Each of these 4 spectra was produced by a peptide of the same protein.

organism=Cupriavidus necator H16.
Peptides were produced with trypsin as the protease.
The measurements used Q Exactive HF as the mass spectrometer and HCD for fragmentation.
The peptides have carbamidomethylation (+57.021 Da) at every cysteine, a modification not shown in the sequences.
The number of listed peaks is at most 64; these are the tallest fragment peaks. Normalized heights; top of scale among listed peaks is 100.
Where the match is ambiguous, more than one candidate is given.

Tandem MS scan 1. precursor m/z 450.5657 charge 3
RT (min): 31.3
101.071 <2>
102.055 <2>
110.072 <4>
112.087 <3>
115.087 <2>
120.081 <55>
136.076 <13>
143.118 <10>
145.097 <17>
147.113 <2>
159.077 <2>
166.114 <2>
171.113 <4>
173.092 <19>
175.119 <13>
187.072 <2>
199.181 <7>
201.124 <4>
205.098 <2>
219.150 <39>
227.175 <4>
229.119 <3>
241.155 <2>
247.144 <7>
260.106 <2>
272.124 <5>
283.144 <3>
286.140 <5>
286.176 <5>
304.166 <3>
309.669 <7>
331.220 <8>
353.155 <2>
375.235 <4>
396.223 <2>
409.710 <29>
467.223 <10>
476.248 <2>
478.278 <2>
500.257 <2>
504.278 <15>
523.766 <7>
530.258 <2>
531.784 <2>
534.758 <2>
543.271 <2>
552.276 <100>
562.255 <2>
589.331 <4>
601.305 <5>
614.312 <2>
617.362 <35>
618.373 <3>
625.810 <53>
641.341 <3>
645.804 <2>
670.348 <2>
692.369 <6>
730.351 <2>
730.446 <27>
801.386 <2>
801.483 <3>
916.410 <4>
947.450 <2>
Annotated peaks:
- 175.119: y1 +R
- 331.220: y2 +R
- 166.114: y2 2+
- 309.669: y5 2+ +TGE
- 409.710: y7 2+ +AE
- 467.223: y8 2+ +D
- 523.766: y9 2+ +L
- 552.276: y10 2+ +G
- 625.810: y11 2+ +F
- 247.144: b2 +VF
- 304.166: b3 +G
- 500.257: y4-NH3
- 601.305: y5-NH3
- 730.351: y6-NH3
- 801.386: y7-NH3
- 916.410: y8-NH3
- 543.271: y10-H2O 2+
- 219.150: a2
- 143.118: internal GL-CO
- 159.077: internal TG
- 171.113: internal GL
- 187.072: internal DA
- 201.124: internal LD-CO
- 205.098: internal FG
- 229.119: internal LD
- 286.140: internal GLD
- 102.055: E immonium
- 112.087: R-NH3 immonium
- 120.081: F immonium
Peptide call: VFGLDAETGERR (0.99)

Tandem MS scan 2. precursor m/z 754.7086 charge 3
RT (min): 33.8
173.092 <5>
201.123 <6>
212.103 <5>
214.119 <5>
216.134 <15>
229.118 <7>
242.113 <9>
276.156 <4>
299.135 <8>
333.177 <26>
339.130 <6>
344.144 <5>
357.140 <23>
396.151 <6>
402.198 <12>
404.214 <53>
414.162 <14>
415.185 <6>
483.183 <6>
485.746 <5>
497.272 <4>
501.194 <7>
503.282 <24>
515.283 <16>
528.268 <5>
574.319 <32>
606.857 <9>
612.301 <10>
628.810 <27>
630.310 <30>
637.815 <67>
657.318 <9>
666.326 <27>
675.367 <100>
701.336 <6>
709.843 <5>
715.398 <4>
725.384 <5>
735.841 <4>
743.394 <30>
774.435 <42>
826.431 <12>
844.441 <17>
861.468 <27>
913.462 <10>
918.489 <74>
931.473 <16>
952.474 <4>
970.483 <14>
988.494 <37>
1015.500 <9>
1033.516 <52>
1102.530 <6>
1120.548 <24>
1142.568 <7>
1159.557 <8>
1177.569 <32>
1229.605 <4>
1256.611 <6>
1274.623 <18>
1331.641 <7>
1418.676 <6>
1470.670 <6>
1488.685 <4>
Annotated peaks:
- 276.156: y2 +EK
- 333.177: y3 +G
- 404.214: y4 +A
- 503.282: y5 +V
- 574.319: y6 +A
- 675.367: y7 +T
- 774.435: y8 +V
- 861.468: y9 +S
- 918.489: y10 +G
- 1033.516: y11 +D
- 1120.548: y12 +S
- 1177.569: y13 +G
- 1274.623: y14 +P
- 637.815: y14 2+
- 1331.641: y15 +G
- 666.326: y15 2+
- 1418.676: y16 +S
- 709.843: y16 2+
- 216.134: b2 +SK
- 402.198: b4 +AD
- 515.283: b5 +L
- 630.310: b6 +D
- 743.394: b7 +L
- 844.441: b8 +T
- 931.473: b9 +S
- 988.494: b10 +G
- 1142.568: b12 +PG
- 1229.605: b13 +S
- 1488.685: b16 +DGS
- 1015.500: y11-H2O
- 1102.530: y12-H2O
- 1159.557: y13-H2O
- 1256.611: y14-H2O
- 628.810: y14-H2O 2+
- 657.318: y15-H2O 2+
- 497.272: b5-H2O
- 612.301: b6-H2O
- 725.384: b7-H2O
- 826.431: b8-H2O
- 913.462: b9-H2O
- 970.483: b10-H2O
- 485.746: b10-H2O 2+
- 1470.670: b16-H2O
- 735.841: b16-H2O 2+
- 715.398: a7
- 173.092: internal TA
- 201.123: internal VT
- 212.103: internal GPG
- 229.118: internal DL
- 242.113: internal SGP
- 299.135: internal SGPG
- 344.144: internal DLD
- 357.140: internal PGSD
- 414.162: internal PGSDG
- 415.185: internal ADLD
- 501.194: internal PGSDGS
Peptide call: SKADLDLTSGPGSDGSVTAVAGEK (0.99)

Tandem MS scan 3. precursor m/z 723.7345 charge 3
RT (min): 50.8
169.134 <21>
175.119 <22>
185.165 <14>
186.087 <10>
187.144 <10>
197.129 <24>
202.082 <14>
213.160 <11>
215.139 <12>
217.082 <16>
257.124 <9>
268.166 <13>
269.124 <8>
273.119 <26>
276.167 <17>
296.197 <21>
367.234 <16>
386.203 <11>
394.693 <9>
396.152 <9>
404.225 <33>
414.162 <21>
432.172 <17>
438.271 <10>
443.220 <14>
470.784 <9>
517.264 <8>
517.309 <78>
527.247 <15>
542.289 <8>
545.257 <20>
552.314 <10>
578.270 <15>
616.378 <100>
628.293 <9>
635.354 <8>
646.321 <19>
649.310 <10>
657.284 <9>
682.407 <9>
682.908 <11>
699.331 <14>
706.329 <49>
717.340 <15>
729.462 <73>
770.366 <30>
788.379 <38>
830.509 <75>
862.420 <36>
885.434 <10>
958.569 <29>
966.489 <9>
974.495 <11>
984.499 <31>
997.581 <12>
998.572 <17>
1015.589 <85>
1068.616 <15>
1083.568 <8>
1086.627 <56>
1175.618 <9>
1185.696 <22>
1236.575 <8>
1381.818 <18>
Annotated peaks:
- 175.119: y1 +R
- 276.167: y2 +T
- 404.225: y3 +Q
- 517.309: y4 +I
- 616.378: y5 +V
- 729.462: y6 +L
- 830.509: y7 +T
- 958.569: y8 +Q
- 1015.589: y9 +G
- 1086.627: y10 +A
- 1185.696: y11 +V
- 1381.818: y13 +PV
- 217.082: b2 +TD
- 432.172: b5 +GSA
- 545.257: b6 +I
- 717.340: b8 +TA
- 788.379: b9 +A
- 885.434: b10 +P
- 984.499: b11 +V
- 1083.568: b12 +V
- 470.784: y8-H2O 2+
- 997.581: y9-H2O
- 998.572: y9-NH3
- 1068.616: y10-H2O
- 682.407: y13-H2O 2+
- 414.162: b5-H2O
- 527.247: b6-H2O
- 628.293: b7-H2O
- 699.331: b8-H2O
- 770.366: b9-H2O
- 966.489: b11-H2O
- 517.264: a6
- 169.134: internal PV-CO
- 185.165: internal LV-CO
- 186.087: internal GQ
- 187.144: internal IT-CO
- 197.129: internal PV
- 213.160: internal LV
- 215.139: internal IT
- 257.124: internal AGQ
- 268.166: internal APV
- 296.197: internal PVV
- 367.234: internal APVV
- 552.314: internal PVVAGQ
- 682.908: y13-H2O 2+ M+1
Peptide call: TDGSAITAAPVVAGQTLVIQTR (0.99)

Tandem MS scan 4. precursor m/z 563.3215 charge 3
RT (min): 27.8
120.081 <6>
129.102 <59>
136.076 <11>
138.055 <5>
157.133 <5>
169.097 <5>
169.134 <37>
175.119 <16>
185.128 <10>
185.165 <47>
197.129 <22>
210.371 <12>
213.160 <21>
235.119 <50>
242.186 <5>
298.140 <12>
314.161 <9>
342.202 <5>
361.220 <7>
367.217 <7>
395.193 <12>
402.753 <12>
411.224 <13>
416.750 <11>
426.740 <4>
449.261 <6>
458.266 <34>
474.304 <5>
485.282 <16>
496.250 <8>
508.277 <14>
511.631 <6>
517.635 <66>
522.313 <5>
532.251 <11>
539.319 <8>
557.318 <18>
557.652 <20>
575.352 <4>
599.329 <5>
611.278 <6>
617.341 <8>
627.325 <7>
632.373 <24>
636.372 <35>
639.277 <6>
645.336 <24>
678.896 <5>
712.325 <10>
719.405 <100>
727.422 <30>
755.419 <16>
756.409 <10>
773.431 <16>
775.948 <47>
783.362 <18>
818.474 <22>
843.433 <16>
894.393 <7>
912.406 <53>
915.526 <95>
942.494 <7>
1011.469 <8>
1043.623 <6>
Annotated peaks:
- 175.119: y1 +R
- 361.220: y3 +SV
- 474.304: y4 +L
- 575.352: y5 +T
- 632.373: y6 +G
- 719.405: y7 +S
- 818.474: y8 +V
- 915.526: y9 +P
- 458.266: y9 2+
- 1043.623: y10 +K
- 522.313: y10 2+
- 678.896: y13 2+ +AEL
- 727.422: y14 2+ +P
- 775.948: y15 2+ +P
- 517.635: y15 3+
- 235.119: b2 +HP
- 532.251: b5 +PAE
- 645.336: b6 +L
- 773.431: b7 +K
- 485.282: b9 2+ +PV
- 449.261: y9-H2O 2+
- 314.161: b3-H2O
- 627.325: b6-H2O
- 755.419: b7-H2O
- 756.409: b7-NH3
- 426.740: b8-H2O 2+
- 617.341: a6
- 557.318: precursor-H2O 3+
- 169.097: internal PA
- 169.134: internal PV-CO
- 197.129: internal PV
- 242.186: internal LK
- 298.140: internal PAE
- 395.193: internal PPAE
- 411.224: internal PAEL
- 508.277: internal PPAEL
- 539.319: internal PAELK
- 636.372: internal PPAELK
- 557.652: precursor-H2O 3+ M+1
Peptide call: HPPAELKPVSGTLSVR (0.99)

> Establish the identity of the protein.
Outer membrane protein assembly factor BamB (bamB, Q0K965).

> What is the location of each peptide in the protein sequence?
HPPAELKPVSGTLSVR (42-57), SKADLDLTSGPGSDGSVTAVAGEK (104-127), VFGLDAETGERR (169-180), TDGSAITAAPVVAGQTLVIQTR (360-381).

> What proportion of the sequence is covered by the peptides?
74 of the 391 residues, or 19%.